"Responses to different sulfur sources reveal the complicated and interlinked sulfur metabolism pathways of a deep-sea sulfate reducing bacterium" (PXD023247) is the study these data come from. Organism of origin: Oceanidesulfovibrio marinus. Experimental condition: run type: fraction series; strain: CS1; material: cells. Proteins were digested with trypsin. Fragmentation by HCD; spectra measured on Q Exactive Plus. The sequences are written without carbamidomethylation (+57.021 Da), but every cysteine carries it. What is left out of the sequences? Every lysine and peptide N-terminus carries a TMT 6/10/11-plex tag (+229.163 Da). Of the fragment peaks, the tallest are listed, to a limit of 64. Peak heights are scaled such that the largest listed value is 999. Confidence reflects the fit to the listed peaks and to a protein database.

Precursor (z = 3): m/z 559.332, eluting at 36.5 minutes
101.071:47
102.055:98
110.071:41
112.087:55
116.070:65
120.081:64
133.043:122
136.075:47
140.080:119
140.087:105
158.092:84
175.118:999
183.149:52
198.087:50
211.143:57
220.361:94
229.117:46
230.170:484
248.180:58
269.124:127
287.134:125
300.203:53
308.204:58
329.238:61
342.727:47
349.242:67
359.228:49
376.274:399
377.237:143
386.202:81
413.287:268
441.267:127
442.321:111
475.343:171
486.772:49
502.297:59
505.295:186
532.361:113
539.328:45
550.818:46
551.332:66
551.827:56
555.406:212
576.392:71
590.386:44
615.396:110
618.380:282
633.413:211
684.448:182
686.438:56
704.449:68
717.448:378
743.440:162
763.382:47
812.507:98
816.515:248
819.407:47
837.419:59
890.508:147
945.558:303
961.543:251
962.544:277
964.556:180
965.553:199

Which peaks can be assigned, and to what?
y1 +K 376.274
y2 +V 475.343
y3 +T 576.392
y4 +G 633.413
y5 +A 704.449
b1 +V 329.238
b2 +L 442.321
b3 +L 555.406
b4 +E 684.448
b5 +Q 812.507
y4-H2O 615.396
y4-H2O++ 308.204
y5-H2O 686.438
immonium Q 101.071
immonium E 102.055
immonium C(cam) 133.043
intact tag 230.170

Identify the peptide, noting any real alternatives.
VLLEQCAGTVK, probability 99%